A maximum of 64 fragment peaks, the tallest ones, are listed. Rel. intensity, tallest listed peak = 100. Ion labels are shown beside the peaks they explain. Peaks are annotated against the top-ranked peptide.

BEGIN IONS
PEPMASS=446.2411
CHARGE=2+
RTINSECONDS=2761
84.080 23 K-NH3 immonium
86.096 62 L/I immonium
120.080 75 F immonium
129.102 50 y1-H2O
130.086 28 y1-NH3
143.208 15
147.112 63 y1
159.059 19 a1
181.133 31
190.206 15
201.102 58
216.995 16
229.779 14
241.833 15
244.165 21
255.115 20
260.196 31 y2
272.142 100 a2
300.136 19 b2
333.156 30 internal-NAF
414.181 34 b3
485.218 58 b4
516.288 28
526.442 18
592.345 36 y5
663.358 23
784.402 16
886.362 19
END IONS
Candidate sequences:
- [+26.0157]-C[+57.0215]INAFIK	probable, 90%
Modified residues: an acetaldehyde adduct on the N-terminus and carbamidomethylation on C1; Intensity explained: 67%; From protein: 2-amino-3-ketobutyrate coenzyme A ligase (kbl, A0A2G9II59); Protein's organism: Prevotella intermedia

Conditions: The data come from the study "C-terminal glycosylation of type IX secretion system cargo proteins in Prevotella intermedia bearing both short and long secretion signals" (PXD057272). In terms of species, the sample is from Prevotella intermedia ATCC 25611 = DSM 20706. Cleaved with trypsin. The mass spectrometer used for acquisition was Orbitrap Fusion Lumos.